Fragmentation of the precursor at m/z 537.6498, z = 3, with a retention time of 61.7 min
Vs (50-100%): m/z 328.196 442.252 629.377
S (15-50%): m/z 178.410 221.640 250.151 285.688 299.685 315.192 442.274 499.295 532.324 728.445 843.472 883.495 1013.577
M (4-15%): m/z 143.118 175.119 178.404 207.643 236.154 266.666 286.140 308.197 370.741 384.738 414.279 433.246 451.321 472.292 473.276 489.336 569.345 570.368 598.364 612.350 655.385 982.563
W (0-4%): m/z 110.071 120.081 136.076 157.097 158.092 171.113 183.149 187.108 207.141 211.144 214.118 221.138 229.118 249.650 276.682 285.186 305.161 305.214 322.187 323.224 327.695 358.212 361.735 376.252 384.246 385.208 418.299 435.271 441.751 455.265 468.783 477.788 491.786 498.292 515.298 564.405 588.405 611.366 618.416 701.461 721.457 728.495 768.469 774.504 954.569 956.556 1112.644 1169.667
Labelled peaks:
| m/z | ion |
|---|---|
| 175.12 | y1+ +R |
| 322.19 | y2+ +F |
| 435.27 | y3+ +I |
| 532.32 | y4+ +P |
| 266.67 | y4++ |
| 629.38 | y5+ +P |
| 315.19 | y5++ |
| 728.45 | y6+ +V |
| 843.47 | y7+ +D |
| 956.56 | y8+ +L |
| 1013.58 | y9+ +G |
| 1112.64 | y10+ +V |
| 1169.67 | y11+ +G |
| 442.27 | b1+ +[TMTpro]-H |
| 221.64 | b1++ |
| 499.30 | b2+ +G |
| 250.15 | b2++ |
| 598.36 | b3+ +V |
| 299.69 | b3++ |
| 655.39 | b4+ +G |
| 328.20 | b4++ |
| 768.47 | b5+ +L |
| 384.74 | b5++ |
| 883.50 | b6+ +D |
| 442.25 | b6++ |
| 982.56 | b7+ +V |
| 491.79 | b7++ |
| 158.09 | y1-NH3+ |
| 305.16 | y2-NH3+ |
| 515.30 | y4-NH3+ |
| 612.35 | y5-NH3+ |
| 498.29 | y9-H2O++ |
| 433.25 | b6-H2O++ |
| 414.28 | a1+ |
| 570.37 | a3+ |
| 954.57 | a7+ |
| 143.12 | internal GL-CO |
| 157.10 | internal GV |
| 171.11 | internal GL |
| 183.15 | internal PI-CO |
| 211.14 | internal PI |
| 214.12 | internal GVG |
| 229.12 | internal LD |
| 286.14 | internal GLD |
| 308.20 | internal PPI |
| 358.21 | internal PIF |
| 385.21 | internal VGLD |
| 455.27 | internal PPIF |
| 110.07 | immonium H |
| 120.08 | immonium F |
| 305.21 | intact tag |
Peptide: [TMTpro]-HGVGLDVPPIFR
P(correct): 0.99
PTMs: a TMTpro tag on the N-terminus | Elemental formula: C69[13C]7H120N18[15N]2O18 | Calculated mass: 1609.9265 Da | Error: +0.7 ppm | Matched intensity: 80% | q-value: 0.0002 | Source protein: Schlafen family member 5 (SLFN5, Q08AF3) | Measured neutral mass: 1609.928 Da | Residues the ladder does not order: none

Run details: The sample under study is from Homo sapiens. Recorded for this sample: strain: HCT116; material: cell lysate; extract: soluble fraction after 48-58 °C heat gradient; multiplexed treatments: water control, O-acetyl-ADP-ribose, ADP-ribose, nicotinamide, NAD, AMP (1 mM each). Peptides were produced with trypsin as the protease. Spectra from Orbitrap Fusion Lumos, fragmentation method HCD.